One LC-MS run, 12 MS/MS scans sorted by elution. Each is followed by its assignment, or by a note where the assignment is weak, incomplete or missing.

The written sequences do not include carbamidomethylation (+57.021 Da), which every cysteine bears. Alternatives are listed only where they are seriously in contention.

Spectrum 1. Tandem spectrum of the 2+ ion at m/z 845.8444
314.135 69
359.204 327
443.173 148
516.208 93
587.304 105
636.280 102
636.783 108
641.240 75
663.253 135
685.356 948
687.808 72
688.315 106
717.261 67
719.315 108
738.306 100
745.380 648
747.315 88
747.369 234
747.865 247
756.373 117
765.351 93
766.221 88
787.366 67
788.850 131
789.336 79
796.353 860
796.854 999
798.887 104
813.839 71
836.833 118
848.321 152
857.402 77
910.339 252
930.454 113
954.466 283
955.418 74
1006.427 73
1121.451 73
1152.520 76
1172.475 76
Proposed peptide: S(ph)MSLDM(ox)GQPSQANTK
Match probability: 0.30
Lower-ranked matches: SMS(ph)LDM(ox)GQPSQANTK - 0.30
Peak labels, taking the likeliest candidate: 516.208 [b5-H3PO4]; 663.253 [b6-H3PO4]; 687.808 [y13-H2O(2+)]; 688.315 [y13-NH3(2+)]; 745.380 [y7]; 796.854 [parent-H3PO4(2+)]; 836.833 [parent-H2O(2+)]; 848.321 [b8-H3PO4]; 930.454 [y9]

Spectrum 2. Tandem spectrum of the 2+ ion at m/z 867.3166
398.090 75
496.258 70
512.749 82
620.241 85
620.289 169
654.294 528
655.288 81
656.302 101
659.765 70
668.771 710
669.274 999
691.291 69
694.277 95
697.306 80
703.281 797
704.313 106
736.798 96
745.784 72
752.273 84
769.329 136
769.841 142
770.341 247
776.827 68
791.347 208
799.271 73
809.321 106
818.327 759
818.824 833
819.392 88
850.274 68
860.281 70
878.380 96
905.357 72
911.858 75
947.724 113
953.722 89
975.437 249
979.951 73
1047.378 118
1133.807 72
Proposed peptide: TES(ph)PPS(ph)PSSDVEDAR
Match probability: 0.95
Elemental formula: C63H102N18O35P2 | Protein's organism: Homo sapiens
Peak labels: 398.090 [b3]; 620.241 [y11(2+)]; 659.765 [y12-H2O(2+)]; 668.771 [y12(2+)]; 669.274 [y12(2+) M+1]; 703.281 [y13-H3PO4(2+)]; 704.313 [y6]; 752.273 [y13(2+)]; 791.347 [y7]; 818.327 [parent-H3PO4(2+)]; 818.824 [parent-H3PO4(2+) M+1]; 878.380 [y8]; 975.437 [y9]; 1047.378 [b10-H3PO4]

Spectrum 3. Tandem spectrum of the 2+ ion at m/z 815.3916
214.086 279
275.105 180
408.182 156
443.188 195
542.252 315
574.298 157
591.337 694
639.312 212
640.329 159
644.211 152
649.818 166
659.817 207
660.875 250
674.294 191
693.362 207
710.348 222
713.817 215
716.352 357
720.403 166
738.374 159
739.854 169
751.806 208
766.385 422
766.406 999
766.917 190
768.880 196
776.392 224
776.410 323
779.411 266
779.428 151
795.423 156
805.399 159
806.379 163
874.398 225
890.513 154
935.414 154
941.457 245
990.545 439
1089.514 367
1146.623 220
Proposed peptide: AGGEAGVTLGQPHLS(ph)R
Match probability: 0.90
Elemental formula: C65H109N22O25P
Peak labels: 443.188 [b6]; 542.252 [b7]; 591.337 [y5-H3PO4]; 649.818 [y12-NH3(2+)]; 738.374 [b9-H2O]; 766.406 [parent-H3PO4(2+)]; 776.410 [y7-H3PO4]; 806.379 [parent-H2O(2+)]; 874.398 [y7]; 941.457 [b11]; 990.545 [y9-H3PO4]; 1146.623 [y11-H3PO4]

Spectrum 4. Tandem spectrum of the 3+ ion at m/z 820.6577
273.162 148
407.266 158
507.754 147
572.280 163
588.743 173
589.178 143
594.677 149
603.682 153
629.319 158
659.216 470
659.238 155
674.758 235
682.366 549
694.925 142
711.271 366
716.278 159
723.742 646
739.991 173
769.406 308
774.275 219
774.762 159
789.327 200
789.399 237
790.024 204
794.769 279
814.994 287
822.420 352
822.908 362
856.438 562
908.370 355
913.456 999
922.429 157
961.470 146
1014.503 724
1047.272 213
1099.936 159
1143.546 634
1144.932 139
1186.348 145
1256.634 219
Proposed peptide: HS(ph)S(ph)QTSEESAIETGSSSSTFIK
Match probability: 0.15
Lower-ranked matches: HS(ph)SQTS(ph)EESAIETGSSSSTFIK - 0.15; HSS(ph)QTS(ph)EESAIETGSSSSTFIK - 0.15; HSSQTS(ph)EES(ph)AIETGSSSSTFIK - 0.10
Peak labels, taking the likeliest candidate: 407.266 [y3]; 507.754 [y10(2+)]; 572.280 [y11(2+)]; 659.216 [b11(2+)]; 674.758 [b12-H3PO4(2+)]; 682.366 [y6]; 723.742 [b12(2+)]; 769.406 [y7]; 774.275 [b13(2+)]; 814.994 [parent-NH3(3+)]; 856.438 [y8]; 913.456 [y9]; 922.429 [y18-NH3(2+)]; 1014.503 [y10]; 1143.546 [y11]; 1186.348 [b10-H2O]; 1256.634 [y12]

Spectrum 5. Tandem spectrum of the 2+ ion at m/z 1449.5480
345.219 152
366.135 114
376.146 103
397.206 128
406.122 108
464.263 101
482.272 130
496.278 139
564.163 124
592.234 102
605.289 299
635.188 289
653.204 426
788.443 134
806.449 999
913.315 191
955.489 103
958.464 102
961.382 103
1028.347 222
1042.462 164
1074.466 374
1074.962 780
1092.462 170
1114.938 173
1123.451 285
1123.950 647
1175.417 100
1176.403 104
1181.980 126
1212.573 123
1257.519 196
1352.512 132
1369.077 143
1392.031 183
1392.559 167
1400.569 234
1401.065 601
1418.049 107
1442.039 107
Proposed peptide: DGDSYDPYDFS(ph)DTEEEM(ox)PQVHTPK
Match probability: 0.45
Lower-ranked matches: DGDSYDPYDFSDT(ph)EEEM(ox)PQVHTPK - 0.40
Protein's organism: Homo sapiens
Peak labels, taking the likeliest candidate: 464.263 [y4-H2O]; 482.272 [y4]; 635.188 [b6-H2O]; 653.204 [b6]; 788.443 [y7-H2O]; 806.449 [y7]; 913.315 [b8]; 1028.347 [b9]; 1074.466 [y18-H3PO4(2+)]; 1074.962 [y18-H3PO4(2+) M+1]; 1114.938 [y18-NH3(2+)]; 1123.451 [y18(2+)]; 1123.950 [y18(2+) M+1]; 1175.417 [b10]; 1392.031 [y23(2+)]; 1400.569 [parent-H3PO4(2+)]; 1401.065 [parent-H3PO4(2+) M+1]

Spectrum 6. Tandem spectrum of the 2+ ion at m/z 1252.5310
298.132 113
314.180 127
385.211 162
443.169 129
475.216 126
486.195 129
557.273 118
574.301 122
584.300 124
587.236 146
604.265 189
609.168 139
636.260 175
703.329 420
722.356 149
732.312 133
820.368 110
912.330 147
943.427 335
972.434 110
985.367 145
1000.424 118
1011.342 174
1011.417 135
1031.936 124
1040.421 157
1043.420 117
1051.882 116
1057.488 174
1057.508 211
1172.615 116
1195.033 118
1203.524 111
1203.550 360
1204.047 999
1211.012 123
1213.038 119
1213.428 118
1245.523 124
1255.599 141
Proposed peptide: KANAPEMLSDGEYIS(ph)DVEEGNR
Match probability: 0.50
Lower-ranked matches: KANAPEMLSDGEY(ph)ISDVEEGNR - 0.05
Peak labels, taking the likeliest candidate: 314.180 [b3]; 385.211 [b4]; 475.216 [y4]; 587.236 [y5-NH3]; 604.265 [y5]; 703.329 [y6]; 985.367 [y8]; 1011.417 [y18-H3PO4(2+)]; 1057.508 [b10]; 1203.550 [parent-H3PO4(2+)]; 1204.047 [parent-H3PO4(2+) M+1]

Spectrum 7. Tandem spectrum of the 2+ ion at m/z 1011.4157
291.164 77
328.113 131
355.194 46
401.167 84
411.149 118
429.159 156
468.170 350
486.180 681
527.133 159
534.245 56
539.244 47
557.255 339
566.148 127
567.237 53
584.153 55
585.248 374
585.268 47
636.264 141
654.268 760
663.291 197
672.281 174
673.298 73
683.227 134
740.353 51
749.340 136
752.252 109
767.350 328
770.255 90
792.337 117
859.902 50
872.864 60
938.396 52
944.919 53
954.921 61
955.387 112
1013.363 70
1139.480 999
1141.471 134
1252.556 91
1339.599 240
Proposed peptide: (ac)-ST(ph)DTGVSLPSYEEDQGSK
Match probability: 0.55
Lower-ranked matches: (ac)-S(ph)TDTGVSLPSYEEDQGSK - 0.40
Protein's organism: Homo sapiens
Peak labels, taking the likeliest candidate: 291.164 [y3]; 328.113 [b3-H3PO4]; 429.159 [b4-H3PO4]; 486.180 [b5-H3PO4]; 527.133 [b4]; 534.245 [y5]; 566.148 [b5-H2O]; 584.153 [b5]; 585.248 [b6-H3PO4]; 663.291 [y6]; 672.281 [b7-H3PO4]; 683.227 [b6]; 752.252 [b7-H2O]; 770.255 [b7]; 792.337 [y7]; 938.396 [y17-NH3(2+)]; 955.387 [y8]; 1139.480 [y10]; 1252.556 [y11]; 1339.599 [y12]

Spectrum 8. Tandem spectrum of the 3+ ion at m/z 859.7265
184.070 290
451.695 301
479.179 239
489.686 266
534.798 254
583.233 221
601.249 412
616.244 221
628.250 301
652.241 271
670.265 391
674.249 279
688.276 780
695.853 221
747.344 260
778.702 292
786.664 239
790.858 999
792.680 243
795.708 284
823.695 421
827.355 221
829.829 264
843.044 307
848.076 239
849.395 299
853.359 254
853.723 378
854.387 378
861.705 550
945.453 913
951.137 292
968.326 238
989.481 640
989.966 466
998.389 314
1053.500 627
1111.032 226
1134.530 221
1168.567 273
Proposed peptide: EDLDQSPLVSSSDS(ph)PPRPQPAFK
Match probability: 0.45
Lower-ranked matches: EDLDQSPLVSSS(ph)DSPPRPQPAFK - 0.05
Peak labels, taking the likeliest candidate: 583.233 [b5-H2O]; 601.249 [b5]; 670.265 [b6-H2O]; 688.276 [b6]; 747.344 [y13(2+)]; 790.858 [y14(2+)]; 853.723 [parent-H2O(3+)]; 945.453 [y17(2+)]

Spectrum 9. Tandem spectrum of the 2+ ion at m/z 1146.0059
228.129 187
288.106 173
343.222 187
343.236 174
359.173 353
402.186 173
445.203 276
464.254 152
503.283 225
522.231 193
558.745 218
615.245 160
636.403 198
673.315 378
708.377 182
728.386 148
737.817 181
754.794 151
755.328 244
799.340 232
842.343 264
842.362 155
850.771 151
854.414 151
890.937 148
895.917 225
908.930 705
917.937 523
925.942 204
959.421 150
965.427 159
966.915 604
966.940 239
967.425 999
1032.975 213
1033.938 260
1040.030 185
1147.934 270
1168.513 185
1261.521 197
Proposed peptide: VQMPPSYLDTESTSGTSS(ph)PVK
Match probability: 0.45
Lower-ranked matches: VQMPPSYLDTESTSGTS(ph)SPVK - 0.10
Peak labels, taking the likeliest candidate: 343.236 [y3]; 359.173 [b3]; 445.203 [int. PPSY]; 673.315 [int. PPSYLD]; 755.328 [y7]; 842.362 [y8]; 917.937 [y18-H3PO4(2+)]; 966.915 [y18(2+)]; 967.425 [y18(2+) M+1]

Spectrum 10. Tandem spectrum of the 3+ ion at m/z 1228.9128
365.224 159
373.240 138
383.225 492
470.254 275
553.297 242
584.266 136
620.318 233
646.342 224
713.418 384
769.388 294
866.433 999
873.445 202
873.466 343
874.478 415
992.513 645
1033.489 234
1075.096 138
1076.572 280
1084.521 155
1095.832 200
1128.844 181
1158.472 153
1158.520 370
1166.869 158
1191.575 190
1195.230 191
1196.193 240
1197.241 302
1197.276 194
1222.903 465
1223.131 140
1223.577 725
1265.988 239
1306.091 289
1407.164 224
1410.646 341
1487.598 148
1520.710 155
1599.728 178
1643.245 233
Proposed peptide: ITSVSTGNLCTEEQT(ph)PPPRPEAYPIPTQTYTR
Match probability: 0.65
Lower-ranked matches: ITSVSTGNLCT(ph)EEQTPPPRPEAYPIPTQTYTR - 0.15; ITS(ph)VSTGNLCTEEQTPPPRPEAYPIPTQTYTR - 0.05
Protein's organism: Homo sapiens
Peak labels, taking the likeliest candidate: 383.225 [b4-H2O]; 470.254 [b5-H2O]; 620.318 [y10(2+)]; 646.342 [b7]; 769.388 [y6]; 866.433 [y7]; 873.466 [b9]; 992.513 [y17(2+)]; 1033.489 [b10]; 1076.572 [y9]; 1222.903 [parent-H2O(3+)]; 1520.710 [b14]

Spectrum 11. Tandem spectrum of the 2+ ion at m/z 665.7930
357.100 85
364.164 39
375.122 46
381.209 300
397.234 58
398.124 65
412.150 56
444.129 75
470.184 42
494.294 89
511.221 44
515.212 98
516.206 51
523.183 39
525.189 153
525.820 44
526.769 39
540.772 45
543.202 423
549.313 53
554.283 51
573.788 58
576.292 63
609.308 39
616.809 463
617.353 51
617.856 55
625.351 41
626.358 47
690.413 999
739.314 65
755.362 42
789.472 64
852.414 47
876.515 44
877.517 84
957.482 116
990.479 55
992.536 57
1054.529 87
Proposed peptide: GS(ph)DDSVPVISFK
Match probability: 0.80
Lower-ranked matches: GSDDS(ph)VPVISFK - 0.10
Protein's organism: Homo sapiens
Peak labels, taking the likeliest candidate: 357.100 [b4-H3PO4]; 381.209 [y3]; 444.129 [b5-H3PO4]; 494.294 [y4]; 543.202 [b6-H3PO4]; 616.809 [parent-H3PO4(2+)]; 690.413 [y6]; 739.314 [b8-H3PO4]; 789.472 [y7]; 852.414 [b9-H3PO4]; 876.515 [y8]

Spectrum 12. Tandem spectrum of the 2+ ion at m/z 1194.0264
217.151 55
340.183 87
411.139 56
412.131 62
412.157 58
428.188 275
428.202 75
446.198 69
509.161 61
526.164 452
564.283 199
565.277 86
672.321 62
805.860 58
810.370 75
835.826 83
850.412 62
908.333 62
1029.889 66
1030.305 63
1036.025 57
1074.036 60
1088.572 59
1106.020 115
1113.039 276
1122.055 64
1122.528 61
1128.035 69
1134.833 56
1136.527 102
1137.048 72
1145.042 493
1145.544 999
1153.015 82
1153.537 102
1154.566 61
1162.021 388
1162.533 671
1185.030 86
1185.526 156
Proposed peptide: RS(ph)SDPLGDTASNLGSAVDELM(ox)R
Match probability: 0.40
Lower-ranked matches: RSS(ph)DPLGDTASNLGSAVDELM(ox)R - 0.20
Peak labels, taking the likeliest candidate: 411.139 [b3]; 428.188 [b4-H3PO4]; 526.164 [b4]; 564.283 [y4]; 810.370 [b8-H3PO4]; 908.333 [b8]; 1145.042 [parent-H3PO4(2+)]; 1145.544 [parent-H3PO4(2+) M+1]; 1185.030 [parent-H2O(2+)]; 1185.526 [parent-NH3(2+)]

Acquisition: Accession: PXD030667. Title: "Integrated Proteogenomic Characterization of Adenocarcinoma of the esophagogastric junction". The specimen is from Homo sapiens. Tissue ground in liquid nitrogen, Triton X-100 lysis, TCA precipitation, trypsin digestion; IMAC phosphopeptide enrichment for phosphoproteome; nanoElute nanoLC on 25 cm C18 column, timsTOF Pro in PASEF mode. The digest was prepared with trypsin.